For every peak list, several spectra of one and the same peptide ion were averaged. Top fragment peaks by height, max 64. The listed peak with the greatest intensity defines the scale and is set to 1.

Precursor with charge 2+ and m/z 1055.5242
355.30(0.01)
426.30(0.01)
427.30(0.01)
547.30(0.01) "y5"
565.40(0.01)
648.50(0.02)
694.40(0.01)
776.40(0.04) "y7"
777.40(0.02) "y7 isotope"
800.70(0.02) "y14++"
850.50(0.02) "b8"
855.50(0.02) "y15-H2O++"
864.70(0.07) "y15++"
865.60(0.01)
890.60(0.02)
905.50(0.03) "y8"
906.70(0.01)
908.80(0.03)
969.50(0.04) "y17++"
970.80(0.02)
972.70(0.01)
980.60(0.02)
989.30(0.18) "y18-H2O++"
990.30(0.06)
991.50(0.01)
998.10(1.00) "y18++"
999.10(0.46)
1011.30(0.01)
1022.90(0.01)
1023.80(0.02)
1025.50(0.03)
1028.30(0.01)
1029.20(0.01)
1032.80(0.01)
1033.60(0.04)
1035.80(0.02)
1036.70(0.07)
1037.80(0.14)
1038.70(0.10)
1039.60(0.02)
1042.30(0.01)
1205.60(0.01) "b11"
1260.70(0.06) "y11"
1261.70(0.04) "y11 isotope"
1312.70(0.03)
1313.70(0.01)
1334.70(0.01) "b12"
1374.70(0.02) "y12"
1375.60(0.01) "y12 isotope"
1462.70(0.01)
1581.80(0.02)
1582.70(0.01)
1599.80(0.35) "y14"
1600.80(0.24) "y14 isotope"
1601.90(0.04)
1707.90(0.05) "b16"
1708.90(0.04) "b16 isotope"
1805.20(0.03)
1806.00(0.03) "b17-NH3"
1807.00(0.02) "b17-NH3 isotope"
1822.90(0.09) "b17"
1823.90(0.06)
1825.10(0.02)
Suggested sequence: DGPLKPQNPEEEKTGSDLR
Posterior probability: 99%
Other possibilities: nothing close
Elemental formula: C88H144N26O34
Monoisotopic mass: 2109.0338 Da
Matched intensity: 62%
Source protein: Zinc transporter SLC39A7 (Slc39a7, Q6MGB4)
Residues: 297-315
Protein's organism: Rattus norvegicus
Stretches of unproven order: P3-L4, P6-Q7, P9-E11, K13-T14, G15-S16, L18-R19

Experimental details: The sample was taken from Rattus norvegicus. Spectra were acquired by CID fragmentation. Fragment masses are of low resolution, good to about 0.5 m/z.